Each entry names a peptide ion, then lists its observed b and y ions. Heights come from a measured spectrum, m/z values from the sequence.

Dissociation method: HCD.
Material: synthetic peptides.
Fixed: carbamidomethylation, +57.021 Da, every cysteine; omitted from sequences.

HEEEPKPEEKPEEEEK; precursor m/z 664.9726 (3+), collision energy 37
147.113, int 29 [y_1]
267.109, int 100 [b_2]
276.155, int 23 [y_2]
380.672, int 2 [y_6 2+]
396.151, int 35 [b_3]
405.198, int 9 [y_3]
424.201, int 3 [b_7 2+]
444.719, int 1 [y_7 2+]
488.722, int 2 [b_8 2+]
525.194, int 91 [b_4]
534.241, int 18 [y_4]
553.243, int 3 [b_9 2+]
573.762, int 1 [y_9 2+]
617.291, int 4 [b_10 2+]
622.288, int 27 [y_10 2+]
663.283, int 6 [y_5]
686.336, int 3 [y_11 2+]
734.862, int 5 [y_12 2+]
750.342, int 11 [b_6]
760.336, int 99 [y_6]
794.860, int 1 [b_13 2+]
859.381, int 1 [b_14 2+]
863.905, int 1 [y_14 2+]
888.431, int 14 [y_7]
928.426, int 2 [y_15 2+]
976.437, int 2 [b_8]
1017.474, int 12 [y_8]
1105.480, int 3 [b_9]
1146.516, int 7 [y_9]
1233.575, int 2 [b_10]
1243.569, int 30 [y_10]
1468.717, int 1 [y_12]

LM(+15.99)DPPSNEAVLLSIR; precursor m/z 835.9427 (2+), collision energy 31
175.119, int 3 [y_1]
261.127, int 8 [b_2]
288.203, int 1 [y_2]
375.235, int 9 [y_3]
376.154, int 10 [b_3]
488.319, int 5 [y_4]
599.843, int 8 [y_11 2+]
601.403, int 8 [y_5]
648.370, int 100 [y_12 2+]
700.472, int 4 [y_6]
705.883, int 2 [y_13 2+]
771.509, int 7 [y_7]
900.551, int 4 [y_8]
1014.594, int 4 [y_9]
1101.626, int 6 [y_10]
1198.679, int 20 [y_11]
1295.732, int 29 [y_12]
1410.759, int 10 [y_13]

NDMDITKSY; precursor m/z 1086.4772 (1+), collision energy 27
230.077, int 18 [b_2]
361.118, int 10 [b_3]
397.208, int 33 [y_3]
476.145, int 100 [b_4]
498.256, int 57 [y_4]
589.229, int 39 [b_5]
611.340, int 15 [y_5]
690.276, int 41 [b_6]
726.367, int 18 [y_6]
818.371, int 21 [b_7]
857.407, int 18 [y_7]
905.403, int 68 [b_8]

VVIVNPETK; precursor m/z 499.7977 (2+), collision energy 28
199.144, int 47 [b_2]
248.160, int 4 [y_2]
312.228, int 9 [b_3]
400.729, int 7 [y_7 2+]
450.263, int 2 [y_8 2+]
474.256, int 20 [y_4]
588.299, int 25 [y_5]
687.367, int 37 [y_6]
800.451, int 100 [y_7]
899.520, int 8 [y_8]

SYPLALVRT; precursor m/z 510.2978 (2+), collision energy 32
120.066, int 4 [y_1]
251.103, int 9 [b_2]
276.167, int 3 [y_2]
348.155, int 2 [b_3]
375.235, int 9 [y_3]
385.250, int 84 [y_7 2+]
488.319, int 20 [y_4]
559.356, int 100 [y_5]
672.440, int 47 [y_6]
769.493, int 93 [y_7]

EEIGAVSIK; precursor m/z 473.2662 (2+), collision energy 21
147.113, int 5 [y_1]
259.092, int 19 [b_2]
260.197, int 3 [y_2]
344.224, int 49 [y_7 2+]
347.229, int 27 [y_3]
372.177, int 3 [b_3]
446.297, int 31 [y_4]
517.334, int 12 [y_5]
574.356, int 100 [y_6]
687.440, int 32 [y_7]

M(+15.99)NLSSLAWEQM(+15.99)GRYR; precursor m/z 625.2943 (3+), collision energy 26
175.119, int 1 [y_1]
262.086, int 25 [b_2]
375.170, int 21 [b_3]
413.703, int 2 [y_6 2+]
462.202, int 2 [b_4]
478.224, int 3 [y_7 2+]
571.264, int 9 [y_8 2+]
606.783, int 17 [y_9 2+]
663.325, int 12 [y_10 2+]
706.841, int 32 [y_11 2+]
750.357, int 100 [y_12 2+]
806.899, int 44 [y_13 2+]
863.920, int 16 [y_14 2+]

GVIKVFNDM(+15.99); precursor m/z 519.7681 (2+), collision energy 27
157.097, int 48 [b_2]
166.053, int 90 [y_1]
270.181, int 22 [b_3]
281.080, int 76 [y_2]
395.123, int 43 [y_3]
398.276, int 13 [b_4]
437.245, int 7 [b_8 2+]
441.723, int 13 [y_7 2+]
497.345, int 59 [b_5]
542.192, int 30 [y_4]
641.260, int 26 [y_5]
644.413, int 43 [b_6]
758.456, int 29 [b_7]
769.355, int 72 [y_6]
873.483, int 68 [b_8]
882.439, int 100 [y_7]

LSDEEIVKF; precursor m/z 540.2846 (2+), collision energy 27
166.086, int 17 [y_1]
201.123, int 36 [b_2]
294.181, int 45 [y_2]
316.150, int 7 [b_3]
393.250, int 16 [y_3]
445.193, int 5 [b_4]
457.745, int 2 [b_8 2+]
483.743, int 1 [y_8 2+]
506.334, int 10 [y_4]
574.235, int 22 [b_5]
635.376, int 13 [y_5]
687.320, int 16 [b_6]
764.419, int 15 [y_6]
786.388, int 12 [b_7]
879.446, int 79 [y_7]
914.483, int 3 [b_8]
966.478, int 100 [y_8]

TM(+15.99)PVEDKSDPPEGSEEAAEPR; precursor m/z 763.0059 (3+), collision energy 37
175.119, int 7 [y_1]
249.090, int 39 [b_2]
272.172, int 74 [y_2]
401.214, int 5 [y_3]
445.212, int 2 [b_4]
472.251, int 9 [y_4]
543.289, int 18 [y_5]
586.265, int 12 [y_11 2+]
634.791, int 40 [y_12 2+]
672.331, int 19 [y_6]
799.868, int 3 [y_15 2+]
801.374, int 9 [y_7]
857.382, int 2 [y_16 2+]
888.406, int 9 [y_8]
921.903, int 2 [y_17 2+]
945.427, int 31 [y_9]
971.437, int 1 [y_18 2+]
1019.435, int 3 [b_9]
1019.964, int 5 [y_19 2+]
1074.470, int 16 [y_10]
1171.523, int 26 [y_11]
1268.575, int 100 [y_12]
1383.602, int 3 [y_13]
1470.634, int 6 [y_14]